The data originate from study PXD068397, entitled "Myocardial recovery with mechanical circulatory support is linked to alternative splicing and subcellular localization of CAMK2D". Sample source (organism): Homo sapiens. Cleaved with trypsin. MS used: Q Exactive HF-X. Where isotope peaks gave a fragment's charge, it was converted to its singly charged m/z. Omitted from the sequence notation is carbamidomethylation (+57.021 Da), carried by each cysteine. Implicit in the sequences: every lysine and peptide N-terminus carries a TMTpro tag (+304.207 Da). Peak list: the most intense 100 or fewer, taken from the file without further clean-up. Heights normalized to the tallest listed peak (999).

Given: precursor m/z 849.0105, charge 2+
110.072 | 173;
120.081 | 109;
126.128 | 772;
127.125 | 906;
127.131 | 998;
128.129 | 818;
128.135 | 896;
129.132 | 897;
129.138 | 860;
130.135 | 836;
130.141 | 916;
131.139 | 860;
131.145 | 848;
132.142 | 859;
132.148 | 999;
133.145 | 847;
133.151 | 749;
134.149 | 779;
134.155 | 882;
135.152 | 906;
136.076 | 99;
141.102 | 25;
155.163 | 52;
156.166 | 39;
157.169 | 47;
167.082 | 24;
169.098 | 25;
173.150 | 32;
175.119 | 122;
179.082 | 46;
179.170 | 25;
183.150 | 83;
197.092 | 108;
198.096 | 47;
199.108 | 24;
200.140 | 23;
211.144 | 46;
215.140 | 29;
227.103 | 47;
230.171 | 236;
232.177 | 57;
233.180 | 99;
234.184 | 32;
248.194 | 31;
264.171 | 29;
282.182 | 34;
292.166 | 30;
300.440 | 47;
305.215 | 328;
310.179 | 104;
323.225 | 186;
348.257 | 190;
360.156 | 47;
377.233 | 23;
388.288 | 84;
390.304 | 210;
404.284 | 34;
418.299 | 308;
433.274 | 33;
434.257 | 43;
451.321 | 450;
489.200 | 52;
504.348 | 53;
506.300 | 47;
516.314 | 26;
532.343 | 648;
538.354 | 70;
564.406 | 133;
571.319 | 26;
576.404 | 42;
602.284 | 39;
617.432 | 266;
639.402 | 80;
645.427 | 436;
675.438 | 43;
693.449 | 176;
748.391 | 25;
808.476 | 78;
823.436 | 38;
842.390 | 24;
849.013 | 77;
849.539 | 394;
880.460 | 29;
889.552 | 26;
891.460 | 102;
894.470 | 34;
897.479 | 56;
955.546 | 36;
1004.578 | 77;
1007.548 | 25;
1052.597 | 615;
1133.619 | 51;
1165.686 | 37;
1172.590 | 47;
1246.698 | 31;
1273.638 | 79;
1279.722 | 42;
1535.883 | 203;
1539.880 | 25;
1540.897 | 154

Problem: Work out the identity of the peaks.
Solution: 451.321 = y1, 564.406 = y2, 693.449 = y3, 808.476 = y4, 955.546 = y5, 1052.597 = y6, 1165.686 = y7, 1279.722 = y8, 418.299 = b1, 532.343 = b2, 645.427 = b3, 889.552 = b5, 1004.578 = b6, 1133.619 = b7, 1246.698 = b8, 675.438 = y3-H2O, 390.304 = a1, 504.348 = a2, 617.432 = a3, 849.013 = precursor^2, 183.150 = int IP-CO, 211.144 = int IP, 360.156 = int PFD, 489.200 = int PFDE, 602.284 = int PFDEL, 120.081 = imm F, 305.215 = tag ion, 126.128 = tag reporter, 127.125 = tag reporter, 127.131 = tag reporter, 128.129 = tag reporter, 128.135 = tag reporter, 129.132 = tag reporter, 129.138 = tag reporter, 130.135 = tag reporter, 130.141 = tag reporter, 131.139 = tag reporter, 131.145 = tag reporter, 132.142 = tag reporter, 132.148 = tag reporter, 133.145 = tag reporter, 133.151 = tag reporter, 134.149 = tag reporter, 134.155 = tag reporter, 135.152 = tag reporter

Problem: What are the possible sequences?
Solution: INIPFDELK (0.99)

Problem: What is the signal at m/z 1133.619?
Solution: The signal at m/z 1133.619 corresponds to b7, namely the first 7 residues (INIPFDE), charge 1+.

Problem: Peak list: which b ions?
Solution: b1, b2, b3, b5, b6, b7 and b8.